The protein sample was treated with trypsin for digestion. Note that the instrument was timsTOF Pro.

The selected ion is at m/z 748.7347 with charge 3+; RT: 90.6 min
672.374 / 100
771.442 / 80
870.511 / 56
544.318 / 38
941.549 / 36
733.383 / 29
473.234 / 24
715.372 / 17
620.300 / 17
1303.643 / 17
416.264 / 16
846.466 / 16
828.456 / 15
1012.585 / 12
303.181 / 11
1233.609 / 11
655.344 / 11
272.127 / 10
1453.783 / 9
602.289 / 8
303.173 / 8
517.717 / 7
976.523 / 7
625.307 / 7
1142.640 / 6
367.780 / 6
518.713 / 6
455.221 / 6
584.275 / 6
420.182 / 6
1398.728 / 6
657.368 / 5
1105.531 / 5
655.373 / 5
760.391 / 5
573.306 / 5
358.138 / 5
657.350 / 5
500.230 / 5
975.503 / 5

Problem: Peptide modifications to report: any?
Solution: Nope.

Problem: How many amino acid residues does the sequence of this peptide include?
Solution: Its length is 21 residues.

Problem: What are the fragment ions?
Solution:
- y2, 303.18
- y3, 416.26
- b6-H2O, 455.22
- b6, 473.23
- int LEQE, 500.23
- y4, 544.32
- b7-H2O, 602.29
- b7, 620.30
- y5-NH3, 655.34
- y5, 672.37
- b8-H2O, 715.37
- b8, 733.38
- y6, 771.44
- b9-H2O, 828.46
- b9, 846.47
- y7, 870.51
- y8, 941.55
- b10, 975.50
- y9, 1012.59
- b13, 1303.64
- y12, 1398.73

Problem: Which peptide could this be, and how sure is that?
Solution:
1. GAGSSIFILEQEAAVVQQIQR: very strong

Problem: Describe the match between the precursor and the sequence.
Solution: We calculate m/z 748.7376, so the error is -3.9 ppm.

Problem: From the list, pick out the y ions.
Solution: y2, y3, y4, y5, y6, y7, y8, y9 and y12.

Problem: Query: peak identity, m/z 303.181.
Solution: m/z 303.181 is labelled y2, which refers to the last 2 residues (QR), charge 1+.

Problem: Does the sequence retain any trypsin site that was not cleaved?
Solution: It has none.